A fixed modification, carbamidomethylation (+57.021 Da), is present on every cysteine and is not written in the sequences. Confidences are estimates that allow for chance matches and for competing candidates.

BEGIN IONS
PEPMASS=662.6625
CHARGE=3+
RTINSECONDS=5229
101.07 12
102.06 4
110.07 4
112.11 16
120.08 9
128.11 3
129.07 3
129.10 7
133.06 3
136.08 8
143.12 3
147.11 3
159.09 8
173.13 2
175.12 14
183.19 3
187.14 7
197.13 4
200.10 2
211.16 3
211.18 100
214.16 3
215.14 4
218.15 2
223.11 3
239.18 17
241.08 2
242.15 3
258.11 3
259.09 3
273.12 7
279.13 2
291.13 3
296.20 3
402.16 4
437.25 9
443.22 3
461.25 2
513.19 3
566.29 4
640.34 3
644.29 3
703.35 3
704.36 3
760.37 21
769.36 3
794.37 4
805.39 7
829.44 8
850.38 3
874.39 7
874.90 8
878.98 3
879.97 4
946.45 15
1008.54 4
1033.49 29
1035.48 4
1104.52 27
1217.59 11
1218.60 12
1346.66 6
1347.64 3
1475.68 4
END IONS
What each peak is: imm(Q) = 101.07, imm(E) = 102.06, imm(H) = 110.07, a1 = 112.11, imm(Y) = 136.08, imm(W) = 159.09, y1 = 175.12, a2 = 211.18, b2 = 239.18, int(EE-H2O) = 241.08, int(QE) = 258.11, int(EE) = 259.09, int(GSQ) = 273.12, b3 = 296.20, int(GSQE) = 402.16, y3 = 437.25, y4 = 566.29, b6 = 640.34, y5 = 703.35, y6 = 760.37, b7 = 769.36, y15(2+) = 874.39, y7 = 946.45, y8 = 1033.49, y9 = 1104.52, y10 = 1217.59, y10 M+1 = 1218.60, y11 = 1346.66, y12 = 1475.68
Candidate: [Delta:H(2)C(2)]-LVGSQEELASWGHEYVR (80%); or something unlisted (20%)
Precursor neutral mass: 1984.966 Da

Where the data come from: Sample origin: Homo sapiens. The study screens for proteins that interact with the proteasome in human HCT116 cells. Cells with an endogenous PSMD6-EGFP-3xFLAG knock-in and untagged wild-type cells were formaldehyde cross-linked, and proteasome complexes were affinity-purified with anti-FLAG beads for LC-MS/MS, with wild type as the background control. Experimental condition: strain: HCT116; material: cells; genotype: PSMD6-EGFP-3xFLAG knock-in (homozygous); treatment: formaldehyde cross-linking 0.2%; extract: anti-FLAG pull-down, FLAG peptide elution. The peptides come from proteins digested with trypsin. The fragmentation method was HCD, and the measurements were made on Q Exactive.